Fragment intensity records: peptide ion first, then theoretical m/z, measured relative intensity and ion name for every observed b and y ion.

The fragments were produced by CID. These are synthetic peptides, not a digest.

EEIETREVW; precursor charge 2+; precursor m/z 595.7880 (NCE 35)
205.097: 64 <y1>
259.092: 10 <b2>
295.158: 1 <y4++>
304.166: 11 <y2>
372.177: 4 <b3>
410.203: 1 <y6++>
433.208: 3 <y3>
444.209: 3 <b7++>
466.745: 9 <y7++>
493.743: 19 <b8++>
501.219: 4 <b4>
589.309: 10 <y4>
602.267: 1 <b5>
690.357: 34 <y5>
758.368: 5 <b6>
819.400: 31 <y6>
887.411: 14 <b7>
932.484: 20 <y7>
986.479: 100 <b8>
1061.526: 1 <y8>

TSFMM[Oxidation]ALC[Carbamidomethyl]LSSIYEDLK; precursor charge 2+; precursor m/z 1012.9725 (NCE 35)
336.155: 2 <b3>
375.224: 13 <y3>
467.196: 3 <b4>
504.266: 8 <y4>
534.285: 2 <y9++>
614.231: 6 <b5>
614.300: 6 <y10++>
667.330: 66 <y5>
685.268: 8 <b6>
706.361: 2 <y12++>
780.414: 38 <y6>
798.352: 19 <b7>
845.398: 12 <y14++>
867.446: 57 <y7>
918.933: 20 <y15++>
954.478: 69 <y8>
958.383: 16 <b8>
962.449: 5 <y16++>
1067.562: 43 <y9>
1071.467: 16 <b9>
1158.499: 16 <b10>
1227.593: 100 <y10>
1245.531: 4 <b11>
1340.677: 57 <y11>
1358.615: 12 <b12>
1411.714: 24 <y12>
1521.679: 9 <b13>
1558.749: 11 <y13>
1650.721: 6 <b14>
1689.790: 3 <y14>
1765.748: 5 <b15>
1836.858: 1 <y15>
1878.832: 6 <b16>
1923.890: 1 <y16>

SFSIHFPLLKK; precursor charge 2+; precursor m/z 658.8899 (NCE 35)
235.108: 12 <b2>
275.208: 11 <y2>
322.140: 12 <b3>
360.179: 1 <b6++>
373.252: 1 <y6++>
388.292: 6 <y3>
435.224: 2 <b4>
441.782: 20 <y7++>
465.248: 1 <b8++>
498.324: 17 <y8++>
501.376: 3 <y4>
521.790: 1 <b9++>
541.840: 71 <y9++>
572.283: 42 <b5>
585.837: 8 <b10++>
598.429: 63 <y5>
615.374: 6 <y10++>
719.351: 53 <b6>
745.497: 83 <y6>
816.404: 3 <b7>
882.556: 100 <y7>
929.488: 17 <b8>
995.640: 8 <y8>
1042.572: 69 <b9>
1082.672: 16 <y9>
1170.667: 34 <b10>
1229.740: 1 <y10>

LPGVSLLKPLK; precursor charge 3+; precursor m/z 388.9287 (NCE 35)
147.113: 1 <y1>
179.128: 1 <y3++>
211.144: 4 <b2>
243.176: 1 <y4++>
260.197: 1 <y2>
268.166: 1 <b3>
299.718: 1 <y5++>
356.260: 1 <y6++>
357.250: 3 <y3>
367.234: 1 <b4>
399.776: 2 <y7++>
404.768: 1 <b8++>
449.310: 1 <y8++>
453.295: 1 <b9++>
454.266: 1 <b5>
477.821: 39 <y9++>
485.345: 1 <y4>
509.837: 2 <b10++>
526.347: 100 <y10++>
567.350: 2 <b6>
598.429: 1 <y5>
680.434: 1 <b7>
711.513: 1 <y6>
798.545: 1 <y7>
808.529: 1 <b8>
897.613: 1 <y8>
905.582: 1 <b9>
954.635: 1 <y9>

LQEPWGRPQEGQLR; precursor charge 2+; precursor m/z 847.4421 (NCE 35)
242.150: 2 <b2>
288.203: 1 <y2>
371.193: 6 <b3>
414.222: 1 <y7++>
416.262: 1 <y3>
434.227: 1 <b7++>
468.245: 1 <b4>
473.283: 28 <y4>
492.273: 2 <y8++>
520.783: 2 <y9++>
602.326: 3 <y5>
611.304: 1 <b10++>
613.823: 1 <y10++>
639.815: 1 <b11++>
654.325: 6 <b5>
662.349: 100 <y11++>
703.844: 2 <b12++>
711.346: 3 <b6>
726.871: 5 <y12++>
730.384: 1 <y6>
760.386: 2 <b13++>
790.900: 3 <y13++>
827.437: 54 <y7>
867.447: 15 <b7>
964.500: 1 <b8>
983.538: 1 <y8>
1040.560: 1 <y9>
1092.558: 4 <b9>
1221.601: 26 <b10>
1226.639: 1 <y10>
1278.623: 2 <b11>
1323.692: 1 <y11>
1406.681: 3 <b12>
1452.734: 1 <y12>
1519.765: 11 <b13>
1580.793: 1 <y13>

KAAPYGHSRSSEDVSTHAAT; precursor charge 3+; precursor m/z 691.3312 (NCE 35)
200.103: 1 <y4++>
200.139: 1 <b2>
262.140: 3 <y3>
271.176: 6 <b3>
294.143: 1 <y6++>
363.190: 1 <b7++>
368.229: 1 <b4>
399.199: 5 <y4>
401.190: 1 <y8++>
465.712: 1 <y9++>
484.757: 1 <b9++>
500.246: 3 <y5>
531.293: 2 <b5>
552.744: 4 <y11++>
571.789: 2 <b11++>
587.278: 8 <y6>
588.314: 5 <b6>
630.794: 7 <y12++>
636.310: 8 <b12++>
674.310: 13 <y13++>
686.347: 1 <y7>
693.823: 4 <b13++>
725.373: 2 <b7>
743.358: 16 <b14++>
771.351: 12 <y15++>
786.874: 14 <b15++>
801.374: 4 <y8>
812.405: 1 <b8>
837.398: 73 <b16++>
852.882: 6 <y16++>
901.409: 100 <y17++>
905.927: 59 <b17++>
930.416: 1 <y9>
936.927: 56 <y18++>
941.446: 21 <b18++>
968.506: 2 <b9>
972.446: 90 <y19++>
976.964: 8 <b19++>
1017.448: 1 <y10>
1055.538: 1 <b10>
1104.480: 2 <y11>
1260.582: 1 <y12>
1347.614: 1 <y13>
1386.640: 1 <b13>
1485.708: 1 <b14>

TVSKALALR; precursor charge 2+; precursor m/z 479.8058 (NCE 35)
175.119: 6 <y1>
201.123: 13 <b2>
244.147: 1 <b5++>
272.184: 2 <y5++>
288.155: 9 <b3>
288.203: 9 <y2>
336.208: 8 <b7++>
336.232: 8 <y6++>
359.240: 15 <y3>
379.748: 100 <y7++>
416.250: 4 <b4>
429.282: 12 <y8++>
472.324: 34 <y4>
487.287: 5 <b5>
543.361: 82 <y5>
600.372: 5 <b6>
671.409: 20 <b7>
671.456: 20 <y6>
758.488: 94 <y7>
784.493: 5 <b8>
857.557: 1 <y8>

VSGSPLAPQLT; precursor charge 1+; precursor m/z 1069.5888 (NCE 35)
331.161: 1 <b4>
361.208: 1 <y3>
428.214: 1 <b5>
458.261: 100 <y4>
529.298: 25 <y5>
541.298: 2 <b6>
612.335: 54 <b7>
642.382: 1 <y6>
709.388: 2 <b8>
739.435: 70 <y7>
826.467: 6 <y8>
837.446: 14 <b9>
883.488: 8 <y9>
950.531: 79 <b10>
970.520: 1 <y10>

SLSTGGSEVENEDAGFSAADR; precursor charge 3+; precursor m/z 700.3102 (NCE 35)
201.123: 1 <b2>
288.155: 3 <b3>
290.146: 8 <y2>
333.664: 5 <y6++>
361.183: 26 <y3>
362.175: 7 <y7++>
389.203: 1 <b4>
397.693: 8 <y8++>
432.220: 40 <y4>
446.225: 1 <b5>
455.207: 5 <y9++>
503.246: 1 <b6>
519.252: 100 <y5>
576.749: 12 <y11++>
590.278: 2 <b7>
641.271: 14 <y12++>
666.321: 46 <y6>
719.321: 2 <b8>
723.342: 92 <y7>
755.326: 6 <y14++>
794.379: 27 <y8>
798.842: 3 <y15++>
818.389: 9 <b9>
827.353: 4 <y16++>
855.864: 2 <y17++>
906.388: 3 <y18++>
909.406: 26 <y9>
947.432: 6 <b10>
949.904: 12 <y19++>
1006.446: 1 <y20++>
1038.449: 5 <y10>
1061.475: 2 <b11>
1152.492: 2 <y11>
1190.517: 1 <b12>
1281.534: 1 <y12>
1305.544: 2 <b13>
1376.581: 1 <b14>
1380.603: 1 <y13>
1433.603: 2 <b15>